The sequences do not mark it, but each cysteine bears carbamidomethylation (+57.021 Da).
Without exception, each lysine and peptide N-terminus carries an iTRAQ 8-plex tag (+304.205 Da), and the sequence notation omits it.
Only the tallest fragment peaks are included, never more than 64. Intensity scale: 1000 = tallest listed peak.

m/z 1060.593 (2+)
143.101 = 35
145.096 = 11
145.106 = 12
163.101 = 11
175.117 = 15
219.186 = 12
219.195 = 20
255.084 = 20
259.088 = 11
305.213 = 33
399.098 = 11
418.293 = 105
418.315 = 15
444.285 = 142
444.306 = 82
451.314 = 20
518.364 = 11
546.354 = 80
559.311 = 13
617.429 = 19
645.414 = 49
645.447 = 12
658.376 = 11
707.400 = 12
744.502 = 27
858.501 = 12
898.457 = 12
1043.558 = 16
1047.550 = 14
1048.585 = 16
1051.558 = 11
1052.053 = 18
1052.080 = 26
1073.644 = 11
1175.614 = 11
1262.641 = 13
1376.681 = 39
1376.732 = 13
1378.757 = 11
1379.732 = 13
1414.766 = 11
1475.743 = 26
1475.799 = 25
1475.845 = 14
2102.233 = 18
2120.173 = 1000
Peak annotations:
m/z 175.117: y(1) +R
m/z 444.285: y(4) +GVL
m/z 559.311: y(5) +N(deam)
m/z 1047.550: y(10)
m/z 1175.614: y(11) +Q
m/z 1262.641: y(12) +S
m/z 1376.681: y(13) +N
m/z 1475.743: y(14) +V
m/z 418.293: b(1) +I
m/z 546.354: b(2) +Q
m/z 645.414: b(3) +V
m/z 744.502: b(4) +V
m/z 1073.644: b(7) +NSQ
m/z 1414.766: b(11)
m/z 518.364: a(2)
m/z 617.429: a(3)
m/z 1051.558: precursor-H2O²⁺
m/z 1052.080: precursor-NH3²⁺
m/z 2120.173: precursor
m/z 305.213: tag ion
m/z 1052.053: precursor-H2O²⁺+i
Top candidate: IQVVNSQGNAVFN(deam)GVLR
How sure: confident
Modifications: deamidation on N13; Residues the ladder does not order: G8-V11, G14-L16

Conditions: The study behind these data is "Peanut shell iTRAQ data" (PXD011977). The sample derives from Arachis hypogaea. Experimental condition: run type: fraction series; material: shell; extract: high-pH reversed-phase peptide fraction; itraq channels: mixed treatment conditions. Digestion protease: trypsin. MS instrument: TripleTOF 5600.